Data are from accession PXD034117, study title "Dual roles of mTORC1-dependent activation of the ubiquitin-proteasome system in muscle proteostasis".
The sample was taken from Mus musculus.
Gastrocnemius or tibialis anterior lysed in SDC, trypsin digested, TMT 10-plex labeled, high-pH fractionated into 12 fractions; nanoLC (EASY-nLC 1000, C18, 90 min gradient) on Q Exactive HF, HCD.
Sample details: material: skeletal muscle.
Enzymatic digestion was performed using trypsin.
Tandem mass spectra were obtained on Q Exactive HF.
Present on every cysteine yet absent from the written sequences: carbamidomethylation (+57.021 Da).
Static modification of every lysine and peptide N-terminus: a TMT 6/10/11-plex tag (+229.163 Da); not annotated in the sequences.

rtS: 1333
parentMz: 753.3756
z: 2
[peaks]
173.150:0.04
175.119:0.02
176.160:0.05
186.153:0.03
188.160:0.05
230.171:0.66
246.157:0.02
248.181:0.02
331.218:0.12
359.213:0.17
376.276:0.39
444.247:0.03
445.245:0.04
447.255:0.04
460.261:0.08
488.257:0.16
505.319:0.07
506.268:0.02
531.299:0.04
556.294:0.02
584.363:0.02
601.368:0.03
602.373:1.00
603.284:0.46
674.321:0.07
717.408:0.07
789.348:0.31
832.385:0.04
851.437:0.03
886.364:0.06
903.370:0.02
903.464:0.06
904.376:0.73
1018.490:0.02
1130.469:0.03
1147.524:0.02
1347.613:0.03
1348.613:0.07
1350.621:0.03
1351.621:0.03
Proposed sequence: EEDADDPEK
Certainty: secure, 99%
Modified residues: only the fixed ones
Theoretical neutral mass: 1504.7299 Da
Precursor error: +4.5 ppm
Cleavages seen: 8 of 8
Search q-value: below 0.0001
Protein match: Ryanodine receptor 1 (Ryr1, E9PZQ0)
Position in protein: 3584-3592
Organism: Mus musculus
Precursor neutral mass: 1504.737 Da
Fragment ions: {"376.276": "y1", "505.319": "y2", "602.373": "y3", "903.464": "y6", "1018.490": "y7", "1147.524": "y8", "359.213": "b1", "488.257": "b2", "603.284": "b3", "674.321": "b4", "789.348": "b5", "904.376": "b6", "1130.469": "b8", "584.363": "y3-18", "886.364": "b6-18", "331.218": "a1", "460.261": "a2", "230.171": "cleaved tag"}